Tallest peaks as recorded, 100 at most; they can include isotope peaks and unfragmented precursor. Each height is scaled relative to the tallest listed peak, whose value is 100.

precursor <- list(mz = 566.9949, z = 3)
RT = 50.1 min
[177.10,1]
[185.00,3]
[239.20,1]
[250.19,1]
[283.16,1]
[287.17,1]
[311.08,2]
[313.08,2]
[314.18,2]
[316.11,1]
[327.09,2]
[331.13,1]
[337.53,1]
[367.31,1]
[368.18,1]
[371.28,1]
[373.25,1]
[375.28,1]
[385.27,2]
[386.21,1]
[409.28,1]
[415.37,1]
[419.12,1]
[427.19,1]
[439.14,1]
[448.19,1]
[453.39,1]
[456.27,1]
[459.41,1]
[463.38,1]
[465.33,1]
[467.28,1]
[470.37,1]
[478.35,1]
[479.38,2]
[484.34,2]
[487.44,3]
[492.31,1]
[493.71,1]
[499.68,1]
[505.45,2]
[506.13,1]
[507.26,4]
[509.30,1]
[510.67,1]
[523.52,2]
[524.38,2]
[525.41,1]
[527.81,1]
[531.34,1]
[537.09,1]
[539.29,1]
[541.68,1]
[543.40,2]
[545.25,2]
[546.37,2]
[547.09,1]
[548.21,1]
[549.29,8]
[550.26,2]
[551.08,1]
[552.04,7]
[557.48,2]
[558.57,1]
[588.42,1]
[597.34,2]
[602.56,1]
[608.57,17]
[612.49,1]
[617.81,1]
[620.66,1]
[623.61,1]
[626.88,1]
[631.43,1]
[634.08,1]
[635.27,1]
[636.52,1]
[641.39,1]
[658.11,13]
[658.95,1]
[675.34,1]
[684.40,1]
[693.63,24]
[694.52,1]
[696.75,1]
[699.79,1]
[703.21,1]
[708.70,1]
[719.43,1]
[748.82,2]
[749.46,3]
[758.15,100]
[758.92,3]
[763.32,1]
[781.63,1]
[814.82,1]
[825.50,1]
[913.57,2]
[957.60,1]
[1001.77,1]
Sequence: AIEAVLEDLAKITGQK
Chance of being right: 99%
Runners-up: none in contention
Modifications: none
Chemical formula: C75H131N19O25
Calculated monoisotopic mass: 1697.9564 Da
Cleavages seen: 6 of 15
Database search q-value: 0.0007
Protein: Large ribosomal subunit protein uL5 (rplE, Q4AAF2)
Residues: 49-64
Protein's organism: Mesomycoplasma hyopneumoniae
Order not fixed by the main ion series: A1-I2, D8-K16
Annotated peaks: 185.00 (b2); 484.34 (b5); 487.44 (y9^2); 552.04 (y10^2); 608.57 (y11^2); 658.11 (y12^2); 693.63 (y13^2); 758.15 (y14^2)

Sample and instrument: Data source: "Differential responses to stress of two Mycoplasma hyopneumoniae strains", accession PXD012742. The study covers Mesomycoplasma hyopneumoniae J and Mesomycoplasma hyopneumoniae 7448. The sample: strain: 7448; treatment: control (no stress). The proteins were cleaved with trypsin. MS instrument: LTQ Orbitrap Elite | fragmentation: CID. Fragment tolerance: 0.5 m/z.